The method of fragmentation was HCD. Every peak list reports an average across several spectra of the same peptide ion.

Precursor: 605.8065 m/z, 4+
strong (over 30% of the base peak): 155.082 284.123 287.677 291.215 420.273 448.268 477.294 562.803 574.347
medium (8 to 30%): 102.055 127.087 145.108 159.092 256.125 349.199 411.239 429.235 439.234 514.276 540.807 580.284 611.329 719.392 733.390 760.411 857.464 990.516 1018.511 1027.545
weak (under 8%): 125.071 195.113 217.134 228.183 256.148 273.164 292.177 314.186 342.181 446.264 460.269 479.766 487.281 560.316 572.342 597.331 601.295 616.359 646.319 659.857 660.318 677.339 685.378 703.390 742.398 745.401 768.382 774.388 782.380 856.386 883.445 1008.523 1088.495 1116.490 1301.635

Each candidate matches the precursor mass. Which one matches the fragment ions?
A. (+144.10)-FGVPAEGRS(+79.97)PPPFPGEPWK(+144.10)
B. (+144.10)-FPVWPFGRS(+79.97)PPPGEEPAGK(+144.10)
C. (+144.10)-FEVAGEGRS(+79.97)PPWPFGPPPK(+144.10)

The answer is A. Matching the b and y ions to the spectrum gives 16 for A, 3 for B and 3 for C.

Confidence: confident, 99%
Ion assignments: 574.35 [y3+] | 448.27 [b3+] | 291.22 [y1+] | 477.29 [y2+] | 287.68 [y3++] | 155.08 [int. PG] | 562.80 [b10-H3PO4++] | 284.12 [int. PGE] | 420.27 [a3+] | 1027.55 [b9-H3PO4+] | 514.28 [b9-H3PO4++] | 857.46 [y6+] | 145.11 [cleaved tag] | 349.20 [b2+] | 760.41 [y5+] | 429.24 [y6++] | 611.33 [b11-H3PO4++] | 102.06 [Imm-E] | 127.09 [int. PG-CO] | 733.39 [b13-H3PO4++] | 439.23 [int. PPPF] | 159.09 [Imm-W] | 685.38 [y4-H2O+] | 292.18 [b1+] | 660.32 [b11++] | 782.38 [b13++] | 616.36 [b5+] | 742.40 [y5-H2O+] | 460.27 [y2-NH3+] | 342.18 [int. PPF] | 195.11 [int. PP] | 703.39 [y4+] | 479.77 [b8++] | 659.86 [b12-H3PO4++] | 745.40 [b6+]